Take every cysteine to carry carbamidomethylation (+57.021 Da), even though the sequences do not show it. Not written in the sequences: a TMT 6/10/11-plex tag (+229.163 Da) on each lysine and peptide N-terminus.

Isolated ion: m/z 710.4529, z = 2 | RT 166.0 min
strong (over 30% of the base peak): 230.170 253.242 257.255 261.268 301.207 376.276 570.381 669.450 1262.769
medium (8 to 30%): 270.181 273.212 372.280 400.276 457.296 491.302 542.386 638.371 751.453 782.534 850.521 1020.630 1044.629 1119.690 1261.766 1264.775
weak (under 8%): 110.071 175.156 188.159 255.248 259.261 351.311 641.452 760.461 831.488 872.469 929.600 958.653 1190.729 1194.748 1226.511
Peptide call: AVGLVLFDK (99%)
PTMs: only the fixed ones; Theoretical neutral mass: 1418.8903 Da; Neutral mass: 1418.891 Da; Order not shown by the fragments: none
Matched peaks:
ion	m/z
y1	376.28
y2	491.30
y3	638.37
y4	751.45
y5	850.52
y7	1020.63
y8	1119.69
b1	301.21
b2	400.28
b3	457.30
b4	570.38
b5	669.45
b6	782.53
b7	929.60
b8	1044.63
a1	273.21
a2	372.28
a4	542.39
a5	641.45
int(VGL)	270.18
tag ion	230.17

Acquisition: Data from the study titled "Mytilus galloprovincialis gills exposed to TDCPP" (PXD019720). Species: Mytilus galloprovincialis. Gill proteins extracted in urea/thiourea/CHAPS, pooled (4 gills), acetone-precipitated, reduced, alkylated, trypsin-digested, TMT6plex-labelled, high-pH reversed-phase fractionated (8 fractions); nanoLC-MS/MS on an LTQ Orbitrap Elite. Experimental condition: run type: fraction series; material: gills; mixed conditions: control, solvent control (acetone) and TDCPP 10 µg/L at 7 and 28 days; extract: high pH reversed-phase peptide fraction; fraction: fraction 7. The peptides result from digestion with trypsin. Run on LTQ Orbitrap Elite.